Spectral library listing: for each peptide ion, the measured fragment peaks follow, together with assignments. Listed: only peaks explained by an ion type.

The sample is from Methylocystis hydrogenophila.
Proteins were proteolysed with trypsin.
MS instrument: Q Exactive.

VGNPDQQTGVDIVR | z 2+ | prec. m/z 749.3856
157.097	95	b2+
175.119	131	y1+
212.103	34	int(NP)
213.087	111	int(PD)
271.140	233	b3+
274.187	100	y2+
341.146	144	int(PDQ)
387.271	157	y3+
466.197	60	b5-NH3+
469.205	83	int(PDQQ)
483.221	53	b5+
499.276	60	y9-H2O++
502.298	178	y4+
594.249	52	b6-NH3+
601.364	46	y5+
605.315	113	y11-H2O++
605.810	206	y11-NH3++
614.320	999	y11++
658.388	310	y6+
662.831	39	y12-NH3++
671.340	85	y12++
740.876	125	precursor-NH3++
759.436	455	y7+
869.478	32	y8-H2O+
870.466	65	y8-NH3+
887.496	351	y8+
998.522	84	y9-NH3+
1015.554	245	y9+
1130.580	184	y10+
1227.634	372	y11+
Match probability: 0.99